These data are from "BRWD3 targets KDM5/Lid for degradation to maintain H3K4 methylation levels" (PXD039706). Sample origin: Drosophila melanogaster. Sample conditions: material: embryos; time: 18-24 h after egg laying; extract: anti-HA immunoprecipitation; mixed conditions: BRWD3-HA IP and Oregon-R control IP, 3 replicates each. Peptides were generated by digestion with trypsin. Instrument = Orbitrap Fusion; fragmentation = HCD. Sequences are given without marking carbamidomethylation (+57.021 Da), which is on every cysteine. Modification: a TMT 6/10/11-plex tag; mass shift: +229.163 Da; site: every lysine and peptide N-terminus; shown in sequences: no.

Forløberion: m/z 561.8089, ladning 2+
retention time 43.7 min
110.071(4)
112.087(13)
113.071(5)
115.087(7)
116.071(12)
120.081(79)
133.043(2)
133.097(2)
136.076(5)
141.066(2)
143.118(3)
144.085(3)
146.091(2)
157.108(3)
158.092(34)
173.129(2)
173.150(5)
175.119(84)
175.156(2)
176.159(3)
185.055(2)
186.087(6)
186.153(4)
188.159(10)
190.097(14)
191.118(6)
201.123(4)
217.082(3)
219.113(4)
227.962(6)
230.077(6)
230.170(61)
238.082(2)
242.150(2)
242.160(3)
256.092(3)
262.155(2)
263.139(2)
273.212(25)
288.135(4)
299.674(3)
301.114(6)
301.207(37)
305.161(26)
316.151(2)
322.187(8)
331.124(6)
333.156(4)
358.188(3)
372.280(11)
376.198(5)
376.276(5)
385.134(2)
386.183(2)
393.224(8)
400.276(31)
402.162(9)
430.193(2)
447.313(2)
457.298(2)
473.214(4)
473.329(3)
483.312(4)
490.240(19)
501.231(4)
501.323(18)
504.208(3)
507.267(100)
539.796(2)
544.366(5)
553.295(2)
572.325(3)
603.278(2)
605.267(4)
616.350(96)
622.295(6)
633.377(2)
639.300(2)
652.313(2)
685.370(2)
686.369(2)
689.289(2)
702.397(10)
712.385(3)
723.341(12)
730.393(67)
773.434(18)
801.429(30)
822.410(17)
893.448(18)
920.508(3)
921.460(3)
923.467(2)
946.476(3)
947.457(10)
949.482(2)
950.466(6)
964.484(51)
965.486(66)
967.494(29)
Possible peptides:
- AVTDNAFR, secure
Formula: C46[13C]4H80N13[15N]O15 | Calculated mass: 1121.6032 Da | Error: +0.0 ppm | Backbone bonds with an ion: 7 of 7 | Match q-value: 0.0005
Peaks accounted for:
- y1, 175.119
- y2, 322.187
- y3, 393.224
- y4, 507.267
- y5, 622.295
- y6, 723.341
- y7, 822.410
- b1, 301.207
- b2, 400.276
- b3, 501.323
- b4, 616.350
- b5, 730.393
- b6, 801.429
- y1-H2O, 157.108
- y1-NH3, 158.092
- y2-NH3, 305.161
- y3-NH3, 376.198
- y4-NH3, 490.240
- y5-NH3, 605.267
- b3-H2O, 483.312
- b5-H2O, 712.385
- a1, 273.212
- a2, 372.280
- a3, 473.329
- a5, 702.397
- a6, 773.434
- precursor-NH3 2+, 553.295
- internal VT-CO, 173.129
- internal NA, 186.087
- internal AF-CO, 191.118
- internal VT, 201.123
- internal TD, 217.082
- internal AF, 219.113
- internal DN, 230.077
- internal DNA, 301.114
- internal VTD, 316.151
- internal TDN, 331.124
- internal NAF, 333.156
- internal TDNA, 402.162
- internal VTDN, 430.193
- immonium R-NH3, 112.087
- immonium F, 120.081
- intact tag, 230.170